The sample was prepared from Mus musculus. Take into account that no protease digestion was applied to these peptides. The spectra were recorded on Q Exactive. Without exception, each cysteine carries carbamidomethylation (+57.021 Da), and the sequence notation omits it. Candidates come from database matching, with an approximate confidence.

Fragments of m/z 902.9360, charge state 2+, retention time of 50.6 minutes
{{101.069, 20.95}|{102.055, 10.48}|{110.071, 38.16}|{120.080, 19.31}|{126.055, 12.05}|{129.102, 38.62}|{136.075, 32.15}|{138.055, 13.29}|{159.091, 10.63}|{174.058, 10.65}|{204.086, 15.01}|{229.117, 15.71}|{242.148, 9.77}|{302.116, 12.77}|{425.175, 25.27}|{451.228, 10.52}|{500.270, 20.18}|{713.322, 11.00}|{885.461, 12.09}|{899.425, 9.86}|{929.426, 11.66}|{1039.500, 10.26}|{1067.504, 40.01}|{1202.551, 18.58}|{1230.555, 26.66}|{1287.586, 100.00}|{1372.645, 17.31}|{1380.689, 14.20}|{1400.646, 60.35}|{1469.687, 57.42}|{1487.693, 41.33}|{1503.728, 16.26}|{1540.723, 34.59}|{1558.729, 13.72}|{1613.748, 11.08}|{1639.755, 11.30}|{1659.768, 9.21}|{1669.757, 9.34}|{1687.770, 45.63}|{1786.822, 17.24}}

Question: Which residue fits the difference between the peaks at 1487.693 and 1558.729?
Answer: A residue mass of 71.037, that of alanine (A), matches the observed gap of 71.036.

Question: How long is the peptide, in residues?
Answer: Number of residues: 17.

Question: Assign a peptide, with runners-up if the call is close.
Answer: [Acetyl]-SSAHFNRGPAYGLSAEV
Estimated probability: 0.99

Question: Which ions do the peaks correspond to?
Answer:
m/z 102.055: a1
m/z 110.071: immonium H
m/z 120.080: immonium F
m/z 136.075: immonium Y
m/z 229.117: y2-H2O
m/z 425.175: b4
m/z 500.270: y5-H2O
m/z 899.425: b8
m/z 1039.500: a10
m/z 1067.504: b10
m/z 1230.555: b11
m/z 1287.586: b12
m/z 1380.689: y13
m/z 1400.646: b13
m/z 1469.687: b14-H2O
m/z 1487.693: b14
m/z 1540.723: b15-H2O
m/z 1558.729: b15
m/z 1659.768: a16
m/z 1669.757: b16-H2O
m/z 1687.770: b16

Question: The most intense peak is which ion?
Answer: Peak m/z 1287.586 -> b12: the first 12 residues (SSAHFNRGPAYG), charge 1+.

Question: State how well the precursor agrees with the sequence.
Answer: The m/z should be 902.9343 in theory, so the error is +1.9 ppm.

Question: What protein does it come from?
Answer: Calponin-1 (Cnn1, Q08091), residues 2 to 18.